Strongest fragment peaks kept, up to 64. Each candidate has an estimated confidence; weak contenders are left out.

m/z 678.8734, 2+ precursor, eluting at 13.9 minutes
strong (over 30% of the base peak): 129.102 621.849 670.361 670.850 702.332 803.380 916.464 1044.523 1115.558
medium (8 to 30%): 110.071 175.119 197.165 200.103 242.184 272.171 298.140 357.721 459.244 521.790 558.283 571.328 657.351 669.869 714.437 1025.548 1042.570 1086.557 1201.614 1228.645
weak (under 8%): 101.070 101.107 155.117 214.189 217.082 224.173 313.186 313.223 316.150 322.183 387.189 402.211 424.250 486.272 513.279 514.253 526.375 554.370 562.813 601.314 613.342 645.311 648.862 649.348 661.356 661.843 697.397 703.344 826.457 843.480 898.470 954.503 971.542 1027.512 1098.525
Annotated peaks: imm Q 101.070, a1 101.107, imm H 110.071, y1 175.119, int AQ 200.103, a2 214.189, b2-H2O 224.173, b2 242.184, int IAQ 313.186, b3 313.223, y3 459.244, y9-NH3^2 514.253, a5 526.375, b5 554.370, y10^2 558.283, y5 645.311, precursor-H2O^2 669.869, precursor-NH3^2 670.361, y6 702.332, y7 803.380, y8 916.464, y9 1044.523, y10-NH3 1098.525, y10 1115.558, y11 1228.645
Rank 1: KIAQLTGGEHFR, more likely than not; KIAQITGGEHFR, less likely
Precursor neutral mass: 1355.732 Da

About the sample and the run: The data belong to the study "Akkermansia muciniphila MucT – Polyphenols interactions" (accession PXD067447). Derived from Akkermansia muciniphila ATCC BAA-835. Conditions of this sample: strain: MucT (ATCC BAA-835); material: cells; medium: basal medium; treatment: vehicle control; time: 21 h. Protease for the digest: trypsin. Run on Orbitrap Exploris 480, fragmented with HCD.